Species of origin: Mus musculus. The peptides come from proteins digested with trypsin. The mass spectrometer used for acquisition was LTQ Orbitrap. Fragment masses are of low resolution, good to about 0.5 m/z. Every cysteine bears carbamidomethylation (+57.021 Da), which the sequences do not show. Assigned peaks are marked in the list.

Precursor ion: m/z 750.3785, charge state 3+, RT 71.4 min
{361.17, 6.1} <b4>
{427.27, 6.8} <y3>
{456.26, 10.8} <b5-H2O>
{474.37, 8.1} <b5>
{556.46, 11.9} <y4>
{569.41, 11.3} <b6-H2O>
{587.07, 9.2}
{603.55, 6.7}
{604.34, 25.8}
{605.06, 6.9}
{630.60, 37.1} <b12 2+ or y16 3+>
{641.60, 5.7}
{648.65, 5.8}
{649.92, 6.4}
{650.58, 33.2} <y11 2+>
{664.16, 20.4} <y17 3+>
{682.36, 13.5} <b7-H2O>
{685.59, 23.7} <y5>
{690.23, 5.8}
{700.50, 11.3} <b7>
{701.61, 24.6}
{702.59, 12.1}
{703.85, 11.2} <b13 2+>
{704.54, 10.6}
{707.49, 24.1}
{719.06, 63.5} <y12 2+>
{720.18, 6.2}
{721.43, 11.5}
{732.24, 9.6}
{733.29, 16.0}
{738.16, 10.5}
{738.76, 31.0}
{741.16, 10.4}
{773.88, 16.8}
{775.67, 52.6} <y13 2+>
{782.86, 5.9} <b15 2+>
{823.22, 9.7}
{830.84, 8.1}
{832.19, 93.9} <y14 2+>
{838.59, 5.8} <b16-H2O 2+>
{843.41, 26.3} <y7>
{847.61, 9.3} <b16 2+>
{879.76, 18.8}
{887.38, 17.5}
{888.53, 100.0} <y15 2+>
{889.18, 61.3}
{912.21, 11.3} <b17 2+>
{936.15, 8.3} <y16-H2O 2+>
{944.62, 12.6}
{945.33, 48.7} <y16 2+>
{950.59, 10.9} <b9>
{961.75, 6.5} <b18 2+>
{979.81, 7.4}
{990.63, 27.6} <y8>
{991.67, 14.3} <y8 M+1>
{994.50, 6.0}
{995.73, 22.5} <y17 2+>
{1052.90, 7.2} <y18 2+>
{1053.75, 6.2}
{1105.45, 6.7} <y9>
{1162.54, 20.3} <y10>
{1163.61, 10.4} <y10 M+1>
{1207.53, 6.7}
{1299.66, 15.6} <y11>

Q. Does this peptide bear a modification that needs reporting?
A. Yes. Modification(s): a heavy SILAC label on R20.

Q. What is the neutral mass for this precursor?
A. That works out to 2248.114 Da: (m/z − 1.00728) × 3.

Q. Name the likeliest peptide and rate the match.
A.
1) SGDTLLLLHHGDFSAEEVFR(+6) (confidence 99%)